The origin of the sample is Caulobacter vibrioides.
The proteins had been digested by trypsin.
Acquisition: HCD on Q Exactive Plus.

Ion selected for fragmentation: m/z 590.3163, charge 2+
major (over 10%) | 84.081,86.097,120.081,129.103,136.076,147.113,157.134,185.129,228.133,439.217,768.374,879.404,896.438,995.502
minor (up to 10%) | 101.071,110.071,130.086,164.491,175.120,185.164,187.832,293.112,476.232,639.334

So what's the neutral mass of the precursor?
1178.618 Da, which is the difference m/z − 1.00728 multiplied by 2.

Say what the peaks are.
mz,ion
147.113,y1
439.217,y3
639.334,y5
768.374,y6
896.438,y7
995.502,y8
185.129,b2
129.103,y1-H2O
130.086,y1-NH3
879.404,y7-NH3
157.134,a2
228.133,int VQ
293.112,int YE
84.081,imm K-NH3
86.097,imm L/I
101.071,imm Q
136.076,imm Y

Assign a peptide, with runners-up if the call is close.
ALVQESIYEK, probability 0.99